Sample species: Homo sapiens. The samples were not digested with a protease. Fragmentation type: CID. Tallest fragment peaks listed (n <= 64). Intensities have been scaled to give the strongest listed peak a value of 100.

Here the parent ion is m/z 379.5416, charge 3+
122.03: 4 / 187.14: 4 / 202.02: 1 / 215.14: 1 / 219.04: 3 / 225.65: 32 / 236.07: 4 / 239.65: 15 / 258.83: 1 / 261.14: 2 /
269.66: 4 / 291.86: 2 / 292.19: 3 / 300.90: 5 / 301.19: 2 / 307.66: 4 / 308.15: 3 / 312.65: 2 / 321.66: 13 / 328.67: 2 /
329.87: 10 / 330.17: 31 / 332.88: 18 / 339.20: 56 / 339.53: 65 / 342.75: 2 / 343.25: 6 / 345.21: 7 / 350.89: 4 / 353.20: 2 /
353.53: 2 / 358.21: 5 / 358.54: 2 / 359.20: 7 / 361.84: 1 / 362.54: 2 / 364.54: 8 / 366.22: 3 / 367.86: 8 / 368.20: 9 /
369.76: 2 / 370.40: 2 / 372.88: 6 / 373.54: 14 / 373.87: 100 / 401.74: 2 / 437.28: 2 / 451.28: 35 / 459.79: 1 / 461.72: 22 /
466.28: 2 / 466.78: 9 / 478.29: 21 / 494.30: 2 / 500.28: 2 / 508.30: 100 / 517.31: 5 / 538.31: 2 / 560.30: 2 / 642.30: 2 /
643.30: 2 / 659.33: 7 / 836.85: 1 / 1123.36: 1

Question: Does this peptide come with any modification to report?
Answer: No reportable modification.

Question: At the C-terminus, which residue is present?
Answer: That is cysteine (C).

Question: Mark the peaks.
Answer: y1+ at 122.03, y2-NH3+ at 219.04, y2+ at 236.07, b4++ at 239.65, y6-NH3++ at 321.66, y6++ at 330.17, b6++ at 366.22, p-H2O+++ at 373.54, p-NH3+++ at 373.87, b7++ at 401.74, b8++ at 451.28, b4+ at 478.29, b9++ at 508.30, PRAVN internal at 538.31, y6-NH3+ at 642.30, y6+ at 659.33

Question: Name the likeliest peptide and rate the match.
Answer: ARLHPRAVNC
Probability correct: 99%
Next best: none

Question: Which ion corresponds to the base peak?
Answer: m/z 508.30 is identified as b9++, representing the first 9 residues (ARLHPRAVN), charge 2+.

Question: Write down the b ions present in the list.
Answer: b4, b6, b7, b8 and b9.

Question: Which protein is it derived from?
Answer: Ubiquitin-ribosomal protein eL40 fusion protein (UBA52, P62987), residues 101 to 110.